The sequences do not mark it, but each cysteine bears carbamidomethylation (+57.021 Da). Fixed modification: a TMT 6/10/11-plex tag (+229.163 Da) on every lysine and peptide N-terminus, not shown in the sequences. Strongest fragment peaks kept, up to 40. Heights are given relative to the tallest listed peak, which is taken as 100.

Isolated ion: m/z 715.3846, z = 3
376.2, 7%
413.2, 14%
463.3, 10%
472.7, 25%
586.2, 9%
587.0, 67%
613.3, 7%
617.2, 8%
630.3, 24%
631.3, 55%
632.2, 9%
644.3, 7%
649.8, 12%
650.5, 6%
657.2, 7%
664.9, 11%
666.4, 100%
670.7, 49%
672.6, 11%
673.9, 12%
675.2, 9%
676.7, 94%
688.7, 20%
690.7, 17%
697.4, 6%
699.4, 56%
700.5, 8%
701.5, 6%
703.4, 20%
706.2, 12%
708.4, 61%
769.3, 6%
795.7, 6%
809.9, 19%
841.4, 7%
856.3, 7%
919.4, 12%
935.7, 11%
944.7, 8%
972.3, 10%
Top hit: DKIELDSSS[+79.9663]PASK, 0.95
Mods: phosphorylation on S9 | Calculated mass: 2143.1382 Da | Error: -2.9 ppm | Bond coverage: 7 of 12 | Protein match: Cyclin-dependent kinase 2-interacting protein (CINP, Q9BW66) | Species: Homo sapiens | Order taken from the database: D1-E4, L5-D6, P10-A11
Marked peaks: 376.2 = y1; 463.3 = y2; 472.7 = b4²⁺; 587.0 = b6²⁺; 613.3 = y4-H2O; 630.3 = b7²⁺; 631.3 = y4; 632.2 = y4 13C; 673.9 = b8²⁺; 708.4 = b9-H3PO4²⁺; 841.4 = b11²⁺; 944.7 = b4; 972.3 = y7

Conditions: Organism: Homo sapiens. The sample: strain: HEK293T; material: cells; extract: phosphopeptide enrichment (Fe-NTA); fraction: 5. The peptides result from digestion with trypsin. Spectra were recorded on Orbitrap Fusion Lumos using CID fragmentation. Fragment masses are of low resolution, good to about 0.5 m/z.